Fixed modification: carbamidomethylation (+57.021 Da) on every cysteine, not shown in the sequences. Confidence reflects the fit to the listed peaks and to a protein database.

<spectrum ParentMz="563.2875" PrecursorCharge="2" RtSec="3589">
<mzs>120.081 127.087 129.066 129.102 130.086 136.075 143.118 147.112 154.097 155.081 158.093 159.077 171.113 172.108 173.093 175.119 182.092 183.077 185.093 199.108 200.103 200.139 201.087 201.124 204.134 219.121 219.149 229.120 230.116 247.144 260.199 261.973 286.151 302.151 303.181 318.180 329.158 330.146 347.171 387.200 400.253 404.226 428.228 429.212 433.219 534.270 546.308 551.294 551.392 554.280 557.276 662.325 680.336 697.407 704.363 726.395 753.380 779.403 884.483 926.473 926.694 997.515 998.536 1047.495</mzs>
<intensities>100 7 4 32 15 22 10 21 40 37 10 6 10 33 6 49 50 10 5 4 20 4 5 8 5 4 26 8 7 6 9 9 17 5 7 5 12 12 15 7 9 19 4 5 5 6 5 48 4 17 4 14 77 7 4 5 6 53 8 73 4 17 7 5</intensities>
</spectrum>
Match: QAFVEFTQR
Estimated confidence: 99%
Calculated monoisotopic mass: 1124.5615 Da | Mass error: -0.9 ppm | Bonds covered: 8 of 8 | From protein: UDP-N-acetylmuramate--L-alanine ligase (murC, Q1LIM7) | Location: 198-206 | Species: Cupriavidus metallidurans | Neutral mass: 1124.560 Da | Order not shown by the fragments: none
Peaks accounted for: imm(F) = 120.081, y1-NH3+ = 158.093, a2+ = 172.108, y1+ = 175.119, b2-H2O+ = 182.092, b2-NH3+ = 183.077, b2+ = 200.103, internal VE-CO = 201.124, internal FV-CO = 219.149, internal VE = 229.120, internal TQ = 230.116, internal FV = 247.144, y2-NH3+ = 286.151, y2+ = 303.181, internal AFV = 318.180, b3-H2O+ = 329.158, b3-NH3+ = 330.146, b3+ = 347.171, y3-NH3+ = 387.200, y3+ = 404.226, b4-H2O+ = 428.228, b4-NH3+ = 429.212, y4-NH3+ = 534.270, y4+ = 551.294, precursor-H2O++ = 554.280, b5-H2O+ = 557.276, y5-H2O+ = 662.325, y5+ = 680.336, y6+ = 779.403, y7+ = 926.473, y8+ = 997.515

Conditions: Organism of origin: Cupriavidus metallidurans CH34. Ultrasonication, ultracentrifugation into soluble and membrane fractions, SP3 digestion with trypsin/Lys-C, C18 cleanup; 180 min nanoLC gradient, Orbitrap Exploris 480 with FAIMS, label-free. The sample: medium: Tris-buffered mineral salt medium with sodium gluconate. The protein sample was treated with trypsin for digestion. The fragmentation method was HCD, and the measurements were made on Orbitrap Exploris 480.